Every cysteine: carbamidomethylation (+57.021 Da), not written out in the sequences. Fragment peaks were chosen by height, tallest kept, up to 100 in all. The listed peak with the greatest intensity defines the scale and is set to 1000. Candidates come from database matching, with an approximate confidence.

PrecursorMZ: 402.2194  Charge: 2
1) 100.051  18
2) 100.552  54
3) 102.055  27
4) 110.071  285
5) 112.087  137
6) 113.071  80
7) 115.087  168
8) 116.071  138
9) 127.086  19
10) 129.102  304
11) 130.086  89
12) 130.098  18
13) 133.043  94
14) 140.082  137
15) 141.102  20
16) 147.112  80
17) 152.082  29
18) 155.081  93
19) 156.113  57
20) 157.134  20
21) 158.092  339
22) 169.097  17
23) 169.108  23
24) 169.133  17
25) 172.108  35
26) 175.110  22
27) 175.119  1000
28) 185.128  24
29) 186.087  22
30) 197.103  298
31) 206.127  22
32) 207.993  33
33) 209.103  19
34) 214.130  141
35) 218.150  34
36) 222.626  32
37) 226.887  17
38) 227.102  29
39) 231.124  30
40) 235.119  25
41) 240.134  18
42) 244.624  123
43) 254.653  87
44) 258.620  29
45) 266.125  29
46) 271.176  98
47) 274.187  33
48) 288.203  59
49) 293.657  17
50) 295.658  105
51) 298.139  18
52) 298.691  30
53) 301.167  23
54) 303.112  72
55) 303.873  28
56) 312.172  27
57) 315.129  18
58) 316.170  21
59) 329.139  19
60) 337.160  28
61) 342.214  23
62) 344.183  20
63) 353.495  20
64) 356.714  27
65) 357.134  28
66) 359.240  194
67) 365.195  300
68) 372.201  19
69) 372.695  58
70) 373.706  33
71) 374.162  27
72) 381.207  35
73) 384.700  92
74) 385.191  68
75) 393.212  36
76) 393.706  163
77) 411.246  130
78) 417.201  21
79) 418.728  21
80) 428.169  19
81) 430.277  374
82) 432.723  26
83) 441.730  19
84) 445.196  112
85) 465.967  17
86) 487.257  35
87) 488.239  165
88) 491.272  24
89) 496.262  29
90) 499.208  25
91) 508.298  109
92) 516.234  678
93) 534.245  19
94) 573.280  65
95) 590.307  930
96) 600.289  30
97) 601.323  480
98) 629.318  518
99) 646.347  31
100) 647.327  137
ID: GRCAALR [99%]
Modifications: only the fixed ones
Chemical formula: C31H58N14O9S
Explained intensity: 66%
Bonds covered: 6 of 6
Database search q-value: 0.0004
Taxon: Homo sapiens
Measured neutral mass: 802.424 Da
Residues the ladder does not order: none
Interpreted peaks: y1 at 175.12 | y5 at 590.31 | b5 at 516.23 | b6 at 629.32 | a6 at 601.32 | y4 at 430.28 | y1-NH3 at 158.09 | y6-NH3²⁺ at 365.20 | b2-NH3 at 197.10 | y3 at 359.24 | a5 at 488.24 | parent-NH3²⁺ at 393.71 | b2 at 214.13 | immonium R-NH3 at 112.09 | b4 at 445.20 | y5²⁺ at 295.66 | y2-NH3 at 271.18 | immonium C(cam) at 133.04 | int CAA at 303.11 | y5-NH3 at 573.28 | y2 at 288.20 | parent-H2O²⁺ at 393.21 | y6²⁺ at 373.71 | b5²⁺ at 258.62 | b3-NH3 at 357.13 | b3 at 374.16 | b5-NH3 at 499.21 | int AL at 185.13 | y3-NH3 at 342.21 | a4 at 417.20 | int AL-CO at 157.13 | b4-NH3 at 428.17

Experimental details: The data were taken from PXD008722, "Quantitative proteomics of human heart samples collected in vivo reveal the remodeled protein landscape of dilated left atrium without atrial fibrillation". Sample origin: Homo sapiens. The sample: material: right atrium biopsy; clinical group: mitral valve regurgitation; fraction: 1. Proteolysis: trypsin. Instrument: Q Exactive; fragmentation: HCD.